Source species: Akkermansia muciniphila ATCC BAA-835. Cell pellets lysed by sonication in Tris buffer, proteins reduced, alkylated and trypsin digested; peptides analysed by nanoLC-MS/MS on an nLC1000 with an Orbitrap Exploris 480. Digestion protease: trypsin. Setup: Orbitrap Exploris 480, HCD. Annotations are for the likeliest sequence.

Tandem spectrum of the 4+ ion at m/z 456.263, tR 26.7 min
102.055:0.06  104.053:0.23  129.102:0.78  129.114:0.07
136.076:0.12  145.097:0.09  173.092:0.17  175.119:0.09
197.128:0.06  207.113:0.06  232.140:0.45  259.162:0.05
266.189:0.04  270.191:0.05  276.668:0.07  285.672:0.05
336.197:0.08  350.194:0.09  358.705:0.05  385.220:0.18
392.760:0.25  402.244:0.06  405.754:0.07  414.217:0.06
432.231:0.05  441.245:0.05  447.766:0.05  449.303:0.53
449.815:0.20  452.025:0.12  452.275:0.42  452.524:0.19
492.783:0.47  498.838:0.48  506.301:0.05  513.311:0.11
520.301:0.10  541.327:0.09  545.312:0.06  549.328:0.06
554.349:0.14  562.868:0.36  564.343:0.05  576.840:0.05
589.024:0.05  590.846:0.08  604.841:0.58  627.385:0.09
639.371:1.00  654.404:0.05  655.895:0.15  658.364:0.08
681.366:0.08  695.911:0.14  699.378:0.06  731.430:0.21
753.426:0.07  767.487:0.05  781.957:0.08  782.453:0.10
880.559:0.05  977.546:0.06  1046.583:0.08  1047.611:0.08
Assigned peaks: 175.12 y1, 232.14 y2, 492.78 y9++, 549.33 y10++, 590.85 y11++, 639.37 y12++, 695.91 y13++, 731.43 y14++, 781.96 y15++, 564.34 y16+++, 432.23 b4, 545.31 b5, 414.22 b4-H2O, 104.05 imm(M), 129.11 imm(R), 782.45 y15++ M+1
Match: MKTALPT(-h2o)IGIRPTIDGR, high, 90%
Formula: C80H140N24O22S | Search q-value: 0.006 | Species: Akkermansia muciniphila | Neutral mass: 1821.023 Da